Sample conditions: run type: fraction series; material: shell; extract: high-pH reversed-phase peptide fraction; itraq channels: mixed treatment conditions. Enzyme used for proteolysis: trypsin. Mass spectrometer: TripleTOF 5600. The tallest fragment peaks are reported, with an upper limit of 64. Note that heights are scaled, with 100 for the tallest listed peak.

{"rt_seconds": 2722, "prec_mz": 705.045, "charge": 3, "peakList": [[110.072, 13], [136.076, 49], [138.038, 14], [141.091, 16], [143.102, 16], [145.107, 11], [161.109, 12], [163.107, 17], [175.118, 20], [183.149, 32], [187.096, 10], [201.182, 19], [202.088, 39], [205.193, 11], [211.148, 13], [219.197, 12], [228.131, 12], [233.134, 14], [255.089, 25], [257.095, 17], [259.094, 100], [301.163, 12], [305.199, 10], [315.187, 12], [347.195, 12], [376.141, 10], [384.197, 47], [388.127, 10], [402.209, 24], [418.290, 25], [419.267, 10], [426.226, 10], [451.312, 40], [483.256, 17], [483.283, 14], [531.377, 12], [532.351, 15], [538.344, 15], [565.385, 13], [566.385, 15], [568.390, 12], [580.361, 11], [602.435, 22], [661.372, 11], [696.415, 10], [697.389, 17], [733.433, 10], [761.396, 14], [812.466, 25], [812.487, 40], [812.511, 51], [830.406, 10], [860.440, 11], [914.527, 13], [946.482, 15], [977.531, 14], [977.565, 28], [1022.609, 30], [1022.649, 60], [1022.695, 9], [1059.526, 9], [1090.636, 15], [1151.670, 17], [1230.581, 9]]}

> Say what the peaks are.
imm(Y) = 136.076, y1 = 451.312, b6 = 977.565, b1 = 418.290, y3 = 697.389, b7 = 1090.636, b2 = 531.377, y4 = 860.440

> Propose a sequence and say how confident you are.
[+304.2054]-IIAPYDLYYDMK[+304.2054]
Estimated confidence: high, 99%